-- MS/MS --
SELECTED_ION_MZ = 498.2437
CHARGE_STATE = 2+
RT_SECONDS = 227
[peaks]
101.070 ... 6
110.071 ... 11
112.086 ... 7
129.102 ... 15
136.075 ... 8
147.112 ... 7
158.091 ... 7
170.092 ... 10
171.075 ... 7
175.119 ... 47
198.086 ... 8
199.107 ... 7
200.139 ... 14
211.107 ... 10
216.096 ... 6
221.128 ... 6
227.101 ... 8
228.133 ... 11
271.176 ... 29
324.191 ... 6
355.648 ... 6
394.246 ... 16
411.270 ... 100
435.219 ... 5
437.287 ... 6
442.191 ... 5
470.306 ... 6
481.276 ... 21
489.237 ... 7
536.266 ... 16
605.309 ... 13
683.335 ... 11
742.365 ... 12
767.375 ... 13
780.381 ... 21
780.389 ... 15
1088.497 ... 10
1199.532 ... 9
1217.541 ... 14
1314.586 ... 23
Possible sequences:
1. QSPFTSNSK 0.90
Mods: none | Calculated monoisotopic mass: 994.4720 Da | Share of listed intensity explained: 17% | Precursor neutral mass: 994.473 Da | Order not shown by the fragments: Q1-S2, S6-S8
Assigned peaks: a1+ at 101.070; y1-H2O+ at 129.102; y1+ at 147.112; b2-H2O+ at 198.086; b2+ at 216.096; y4+ at 435.219; prec-H2O++ at 489.237; y5+ at 536.266; y6+ at 683.335; y7+ at 780.389

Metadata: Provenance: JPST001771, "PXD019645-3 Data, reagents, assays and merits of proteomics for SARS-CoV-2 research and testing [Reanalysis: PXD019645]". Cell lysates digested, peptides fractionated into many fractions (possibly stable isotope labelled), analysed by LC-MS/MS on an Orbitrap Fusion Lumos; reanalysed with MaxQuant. Recorded for this sample: material: cells. The proteins had been digested by trypsin. Instrument of acquisition: Orbitrap Fusion Lumos.